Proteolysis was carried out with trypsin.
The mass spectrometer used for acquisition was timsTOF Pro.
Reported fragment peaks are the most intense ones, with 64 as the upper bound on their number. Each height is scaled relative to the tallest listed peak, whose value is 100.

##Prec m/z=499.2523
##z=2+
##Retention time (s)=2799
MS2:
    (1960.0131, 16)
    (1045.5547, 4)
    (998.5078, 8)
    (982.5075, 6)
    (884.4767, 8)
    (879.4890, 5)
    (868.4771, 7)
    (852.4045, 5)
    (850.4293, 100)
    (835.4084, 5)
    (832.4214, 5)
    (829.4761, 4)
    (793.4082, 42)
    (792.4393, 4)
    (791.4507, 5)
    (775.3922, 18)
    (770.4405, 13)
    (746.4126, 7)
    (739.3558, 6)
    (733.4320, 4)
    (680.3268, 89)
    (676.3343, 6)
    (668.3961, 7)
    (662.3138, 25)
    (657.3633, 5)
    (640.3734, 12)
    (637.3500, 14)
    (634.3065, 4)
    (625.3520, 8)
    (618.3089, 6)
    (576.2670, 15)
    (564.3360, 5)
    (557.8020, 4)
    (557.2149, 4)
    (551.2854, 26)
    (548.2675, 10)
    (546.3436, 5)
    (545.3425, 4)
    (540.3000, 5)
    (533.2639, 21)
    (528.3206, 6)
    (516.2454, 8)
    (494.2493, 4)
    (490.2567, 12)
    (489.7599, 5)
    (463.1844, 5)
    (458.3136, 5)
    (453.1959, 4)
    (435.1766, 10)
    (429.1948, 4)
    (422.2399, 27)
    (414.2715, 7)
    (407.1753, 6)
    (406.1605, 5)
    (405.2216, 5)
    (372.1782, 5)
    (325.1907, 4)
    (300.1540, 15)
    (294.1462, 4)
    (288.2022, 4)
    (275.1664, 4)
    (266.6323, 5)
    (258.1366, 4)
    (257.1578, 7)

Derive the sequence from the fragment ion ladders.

The precursor m/z of 499.2523 at charge 2+ translates to a neutral mass of 996.490 Da.

Starting from water plus a proton (19.018), the y series reads from the C-terminus:
y? 422.2399: +403.2221 = a gap that this step does not resolve
y? 551.2854: +129.0455 = E
y? 680.3268: +129.0414 = E
y? 793.4082: +113.0814 = L/I
y? 850.4293: +57.0211 = G
Beyond the last y ion, up to the whole peptide (MH+): 147.07 = F

Partial sequence: FGLEE[403.2221 Da]. Any L could be I.

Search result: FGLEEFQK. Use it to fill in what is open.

403.2221 Da is FQK, whose residues add up to 403.222.
Total: 996.492 Da calculated, 996.490 Da from the precursor.

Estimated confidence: 0.99
Labelled peaks: int GLE (300.1540), int LEE (372.1782), int EEF (406.1605), y3 (422.2399), int GLEE (429.1948), a5 (548.2675), y4 (551.2854), b5 (576.2670), y5-H2O (662.3138), y5 (680.3268), y6-H2O (775.3922), y6 (793.4082), y7-H2O (832.4214), y7 (850.4293)